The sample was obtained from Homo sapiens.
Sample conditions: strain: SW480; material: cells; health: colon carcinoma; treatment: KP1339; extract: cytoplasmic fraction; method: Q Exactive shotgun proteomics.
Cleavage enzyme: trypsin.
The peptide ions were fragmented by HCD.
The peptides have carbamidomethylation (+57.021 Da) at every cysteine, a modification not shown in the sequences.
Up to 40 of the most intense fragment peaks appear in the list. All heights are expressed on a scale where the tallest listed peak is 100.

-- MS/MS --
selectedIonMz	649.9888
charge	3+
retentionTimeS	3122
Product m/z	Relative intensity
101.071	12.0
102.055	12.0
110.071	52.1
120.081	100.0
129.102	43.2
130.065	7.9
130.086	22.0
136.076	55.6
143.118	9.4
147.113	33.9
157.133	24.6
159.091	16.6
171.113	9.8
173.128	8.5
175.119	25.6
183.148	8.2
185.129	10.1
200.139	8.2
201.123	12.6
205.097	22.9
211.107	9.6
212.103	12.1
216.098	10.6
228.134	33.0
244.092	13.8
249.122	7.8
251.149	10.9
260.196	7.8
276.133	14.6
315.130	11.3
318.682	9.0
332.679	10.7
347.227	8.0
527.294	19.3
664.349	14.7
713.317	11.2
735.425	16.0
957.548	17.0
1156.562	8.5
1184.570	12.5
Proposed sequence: RVAEAHVPNFIFDEFR as its M+1 isotope - probable; alternatively RVAEAHVPN(deam)FIFDEFR - unlikely
Bond coverage: 5 of 15
Organism: Homo sapiens
Residues the ladder does not order: R1-A5, P8-I11, F12-F15
Explained peaks (top candidate): 175.119: y1, 713.317: y5, 1184.570: y9, 527.294: b5, 664.349: b6, 332.679: b6++, 120.081: b2-NH3++, 102.055: imm E, 110.071: imm H